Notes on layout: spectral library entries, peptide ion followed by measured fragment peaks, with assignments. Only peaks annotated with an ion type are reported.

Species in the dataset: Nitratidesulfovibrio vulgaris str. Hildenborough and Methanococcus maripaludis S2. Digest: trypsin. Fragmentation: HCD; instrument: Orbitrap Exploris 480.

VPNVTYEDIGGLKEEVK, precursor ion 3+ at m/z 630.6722
597.6465 1.000 [y16+++]
740.8837 0.690 [y13++]
859.4924 0.686 [y8+]
212.1038 0.540 [internal PN]
311.1729 0.418 [b3+]
847.4393 0.399 [y15++]
790.4167 0.379 [y14++]
690.3605 0.349 [y12++]
486.7920 0.345 [y9++]
246.1826 0.319 [y2+]
147.1133 0.299 [y1+]
129.1027 0.268 [y1-H2O+]
918.4250 0.233 [b8+]
895.9698 0.215 [y16++]
430.2503 0.211 [y8++]
169.1343 0.205 [a2+]
186.1244 0.194 [internal NV-CO]
1087.6055 0.187 [y10+]
1216.6506 0.181 [y11+]
197.1295 0.169 [b2+]
632.3638 0.162 [y5+]
237.1237 0.136 [internal TY-CO]
608.8268 0.134 [y11++]
972.5828 0.130 [y9+]
130.0868 0.128 [y1-NH3+]
504.2665 0.128 [y4+]
509.1876 0.121 [internal TYED]
410.2409 0.120 [b4+]
1379.7040 0.117 [y12+]
412.2224 0.106 [internal PNVT]
136.0759 0.098 [Imm-Y]
214.1195 0.097 [internal NV]
1480.7533 0.087 [y13+]
382.2488 0.082 [a4+]
544.3082 0.078 [y10++]
408.1396 0.065 [internal YED]
265.1182 0.062 [internal TY]
201.1247 0.060 [internal VT]
823.4186 0.057 [b15++ M+1]
184.1088 0.056 [internal PN-CO]
838.9268 0.054 [y15-NH3++]
575.2873 0.053 [internal PNVTY]
102.0557 0.053 [Imm-E]
283.1773 0.051 [a3+]
704.3299 0.051 [internal PNVTYE]
486.2577 0.049 [y4-H2O+]
745.4473 0.049 [y6+]
401.7390 0.048 [y7++]
624.9969 0.046 [precursor-NH3+++]
511.2917 0.046 [b5+]
822.9160 0.046 [b15++]
315.1684 0.046 [internal NVT]
375.2242 0.045 [y3+]
293.1149 0.041 [internal YE]
674.3518 0.036 [b6+]
731.8759 0.036 [y13-H2O++]
297.1595 0.034 [internal NVT-H2O]
Est. probability: 99%